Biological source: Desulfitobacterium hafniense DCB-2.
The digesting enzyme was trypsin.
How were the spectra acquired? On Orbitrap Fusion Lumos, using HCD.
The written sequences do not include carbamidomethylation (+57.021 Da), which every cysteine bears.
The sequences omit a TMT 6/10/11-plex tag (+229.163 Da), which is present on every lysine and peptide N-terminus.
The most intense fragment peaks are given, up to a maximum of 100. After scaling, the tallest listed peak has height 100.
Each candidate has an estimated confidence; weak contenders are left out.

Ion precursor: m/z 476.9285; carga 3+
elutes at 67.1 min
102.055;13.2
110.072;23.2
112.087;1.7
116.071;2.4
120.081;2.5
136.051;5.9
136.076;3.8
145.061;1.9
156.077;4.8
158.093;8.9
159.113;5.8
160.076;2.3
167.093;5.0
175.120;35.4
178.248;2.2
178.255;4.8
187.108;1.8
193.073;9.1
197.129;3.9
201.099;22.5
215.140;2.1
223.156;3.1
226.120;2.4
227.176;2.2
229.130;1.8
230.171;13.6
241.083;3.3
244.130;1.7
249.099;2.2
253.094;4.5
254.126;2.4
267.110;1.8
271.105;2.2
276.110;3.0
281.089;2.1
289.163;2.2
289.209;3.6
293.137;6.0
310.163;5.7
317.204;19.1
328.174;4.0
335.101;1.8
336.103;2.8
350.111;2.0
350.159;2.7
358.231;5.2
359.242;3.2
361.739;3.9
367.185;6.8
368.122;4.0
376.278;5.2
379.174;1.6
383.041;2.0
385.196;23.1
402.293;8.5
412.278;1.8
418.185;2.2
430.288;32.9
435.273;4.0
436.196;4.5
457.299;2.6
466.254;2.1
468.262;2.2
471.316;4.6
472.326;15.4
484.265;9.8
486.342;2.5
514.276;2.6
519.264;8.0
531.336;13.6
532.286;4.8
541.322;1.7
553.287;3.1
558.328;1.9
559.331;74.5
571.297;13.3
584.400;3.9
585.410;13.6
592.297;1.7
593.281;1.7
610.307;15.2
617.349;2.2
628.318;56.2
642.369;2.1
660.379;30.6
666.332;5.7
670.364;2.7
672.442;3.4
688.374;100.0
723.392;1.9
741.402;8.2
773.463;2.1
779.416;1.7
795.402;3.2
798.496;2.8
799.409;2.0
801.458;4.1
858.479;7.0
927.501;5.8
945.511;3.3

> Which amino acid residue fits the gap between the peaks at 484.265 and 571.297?
The interval measures 87.032 and matches serine (S), residue mass 87.032.

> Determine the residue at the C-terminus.
R, that is, arginine.

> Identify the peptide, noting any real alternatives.
SLEEIGSVGH[Oxidation]R (90%)

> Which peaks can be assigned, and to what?
imm E = 102.06, imm H = 110.07, imm R-NH3 = 112.09, int GS = 145.06, y2-NH3++ = 156.08, y1-NH3 = 158.09, int SV-CO = 159.11, y1 = 175.12, int SV = 187.11, int GSV-H2O = 226.12, intact tag = 230.17, int GSV = 244.13, a1 = 289.21, y2-H2O = 310.16, b1 = 317.20, y2 = 328.17, y3-H2O = 367.19, y3 = 385.20, a2 = 402.29, b2-H2O = 412.28, b2 = 430.29, y4-H2O = 466.25, y4 = 484.27, a3 = 531.34, b3-H2O = 541.32, y5-H2O = 553.29, b3 = 559.33, y5 = 571.30, y6-H2O = 610.31, y6 = 628.32, a4 = 660.38, b4-H2O = 670.36, b4 = 688.37, y7-H2O = 723.39, y7 = 741.40, a5 = 773.46, b5 = 801.46, b6 = 858.48, b7-H2O = 927.50, b7 = 945.51

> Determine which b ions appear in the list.
b1, b2, b3, b4, b5, b6 and b7.

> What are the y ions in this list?
y1, y2, y3, y4, y5, y6 and y7.

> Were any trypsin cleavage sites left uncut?
Missed sites: 0.